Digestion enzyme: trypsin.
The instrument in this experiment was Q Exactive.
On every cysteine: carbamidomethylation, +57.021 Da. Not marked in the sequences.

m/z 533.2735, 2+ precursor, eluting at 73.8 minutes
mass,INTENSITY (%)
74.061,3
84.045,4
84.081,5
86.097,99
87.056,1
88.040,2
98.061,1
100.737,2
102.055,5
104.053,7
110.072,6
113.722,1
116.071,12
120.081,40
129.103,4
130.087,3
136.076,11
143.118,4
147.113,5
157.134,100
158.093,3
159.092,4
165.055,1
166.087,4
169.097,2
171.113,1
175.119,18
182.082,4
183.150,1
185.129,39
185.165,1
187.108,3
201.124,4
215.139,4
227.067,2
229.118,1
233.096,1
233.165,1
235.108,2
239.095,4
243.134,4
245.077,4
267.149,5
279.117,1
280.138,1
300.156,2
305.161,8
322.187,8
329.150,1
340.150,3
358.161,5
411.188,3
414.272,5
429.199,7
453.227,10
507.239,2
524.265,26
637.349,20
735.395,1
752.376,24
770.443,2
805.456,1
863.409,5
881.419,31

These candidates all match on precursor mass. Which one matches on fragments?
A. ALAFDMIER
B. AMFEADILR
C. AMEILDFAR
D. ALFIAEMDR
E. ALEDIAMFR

The answer is E, ALEDIAMFR.

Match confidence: very high, 99%
Ion assignments: 84.045: Imm-E-H2O | 86.097: Imm-L/I | 88.040: Imm-D | 102.055: Imm-E | 104.053: Imm-M | 120.081: Imm-F | 157.134: a2 | 158.093: y1-NH3 | 175.119: y1 | 185.129: b2 | 201.124: int DI-CO | 215.139: int LE-CO | 227.067: int ED-H2O | 229.118: int DI | 243.134: int LE | 245.077: int ED | 279.117: int MF | 300.156: int DIA | 305.161: y2-NH3 | 322.187: y2 | 340.150: int LED-H2O | 358.161: int LED | 411.188: b4-H2O | 429.199: b4 | 453.227: y3 | 507.239: y4-NH3 | 524.265: y4 | 637.349: y5 | 752.376: y6 | 863.409: y7-H2O | 881.419: y7